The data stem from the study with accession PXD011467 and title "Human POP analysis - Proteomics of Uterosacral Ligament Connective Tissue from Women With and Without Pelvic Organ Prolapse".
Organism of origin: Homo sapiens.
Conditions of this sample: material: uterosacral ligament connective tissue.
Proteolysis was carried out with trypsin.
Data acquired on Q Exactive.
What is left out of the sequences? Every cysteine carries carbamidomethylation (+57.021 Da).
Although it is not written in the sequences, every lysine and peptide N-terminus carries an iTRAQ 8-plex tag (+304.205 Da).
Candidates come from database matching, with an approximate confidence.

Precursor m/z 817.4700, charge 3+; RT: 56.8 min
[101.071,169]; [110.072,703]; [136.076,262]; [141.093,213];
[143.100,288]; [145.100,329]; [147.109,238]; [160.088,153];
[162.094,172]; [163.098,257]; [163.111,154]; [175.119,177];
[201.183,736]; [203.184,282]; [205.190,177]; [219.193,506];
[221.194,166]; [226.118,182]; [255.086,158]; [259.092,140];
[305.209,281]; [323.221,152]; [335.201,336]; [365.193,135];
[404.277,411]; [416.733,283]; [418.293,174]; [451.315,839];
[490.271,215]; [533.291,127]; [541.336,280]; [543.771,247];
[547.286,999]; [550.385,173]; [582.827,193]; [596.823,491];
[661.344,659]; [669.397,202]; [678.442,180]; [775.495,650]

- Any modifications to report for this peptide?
  No, none.

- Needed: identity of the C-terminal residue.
  Lysine (K).

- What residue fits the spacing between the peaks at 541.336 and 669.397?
  Observed 128.061, residue mass 128.059, matched to glutamine (Q).

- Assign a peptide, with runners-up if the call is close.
  VHQYFNVELIQPGAVK
Chance of being right: 99%

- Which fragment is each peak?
  y1 (451.32); y2 (550.39); y4 (678.44); y5 (775.50); b1 (404.28); b2 (541.34); b3 (669.40); b3 2+ (335.20); b4 2+ (416.73); b5 2+ (490.27); b6 2+ (547.29); b7 2+ (596.82); b8 2+ (661.34); internal QP (226.12); immonium Q (101.07); immonium H (110.07); immonium Y (136.08); intact tag (305.21)

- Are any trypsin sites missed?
  No missed sites.